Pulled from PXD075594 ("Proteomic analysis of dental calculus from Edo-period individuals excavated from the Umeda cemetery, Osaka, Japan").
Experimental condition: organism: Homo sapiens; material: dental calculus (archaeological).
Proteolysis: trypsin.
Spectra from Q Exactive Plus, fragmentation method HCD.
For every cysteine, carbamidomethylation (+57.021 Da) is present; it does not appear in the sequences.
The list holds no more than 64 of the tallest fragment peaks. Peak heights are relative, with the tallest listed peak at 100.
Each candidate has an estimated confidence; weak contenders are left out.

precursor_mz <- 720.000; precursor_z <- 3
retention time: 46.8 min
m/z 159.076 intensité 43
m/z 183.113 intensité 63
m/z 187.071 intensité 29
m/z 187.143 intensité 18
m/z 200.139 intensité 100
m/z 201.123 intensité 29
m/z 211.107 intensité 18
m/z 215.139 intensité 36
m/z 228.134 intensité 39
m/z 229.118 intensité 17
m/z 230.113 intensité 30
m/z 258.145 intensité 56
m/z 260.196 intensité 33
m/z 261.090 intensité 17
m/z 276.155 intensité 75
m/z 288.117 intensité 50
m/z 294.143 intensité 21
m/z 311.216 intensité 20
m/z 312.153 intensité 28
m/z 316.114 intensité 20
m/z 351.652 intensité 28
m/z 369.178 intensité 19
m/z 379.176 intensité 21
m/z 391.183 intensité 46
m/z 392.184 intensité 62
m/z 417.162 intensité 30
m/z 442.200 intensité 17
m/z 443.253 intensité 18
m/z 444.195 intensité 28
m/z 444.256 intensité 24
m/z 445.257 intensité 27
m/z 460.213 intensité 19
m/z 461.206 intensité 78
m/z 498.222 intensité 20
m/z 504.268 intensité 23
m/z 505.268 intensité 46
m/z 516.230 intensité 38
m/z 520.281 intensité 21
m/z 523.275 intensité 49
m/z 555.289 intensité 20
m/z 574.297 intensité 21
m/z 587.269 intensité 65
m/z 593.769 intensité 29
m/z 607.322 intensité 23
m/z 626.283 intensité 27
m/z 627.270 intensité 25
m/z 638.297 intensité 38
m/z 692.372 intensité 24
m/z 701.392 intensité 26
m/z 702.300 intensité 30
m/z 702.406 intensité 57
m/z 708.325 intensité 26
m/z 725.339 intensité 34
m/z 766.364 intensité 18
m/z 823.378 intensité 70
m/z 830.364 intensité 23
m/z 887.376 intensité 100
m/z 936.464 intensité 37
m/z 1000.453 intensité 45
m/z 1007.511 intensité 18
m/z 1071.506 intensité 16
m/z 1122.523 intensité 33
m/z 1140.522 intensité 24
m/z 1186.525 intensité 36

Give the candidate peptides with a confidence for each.
QVTGEEVTQDALGGADAHM(ox)GR
Posterior probability: 99%

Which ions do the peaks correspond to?
200.139,a2
211.107,b2-NH3
228.134,b2
258.145,internal-VTG
288.117,internal-TGE
294.143,y5(2+)
312.153,b3-NH3
316.114,internal-GEE
351.652,y6(2+)
369.178,b4-NH3
379.176,y3
417.162,internal-TGEE
444.195,y9(2+)
498.222,b5-NH3
516.230,y4
523.275,y5-CH4SO
587.269,y5
593.769,y12(2+)
626.283,b6-H2O
627.270,b6-NH3
638.297,y6-CH4SO
702.300,y6
708.325,y14(2+)
725.339,b7-H2O
823.378,y9-CH4SO
830.364,y8
887.376,y9
936.464,y10-CH4SO
1000.453,y10
1071.506,y11
1122.523,y12-CH4SO
1140.522,b11-H2O
1186.525,y12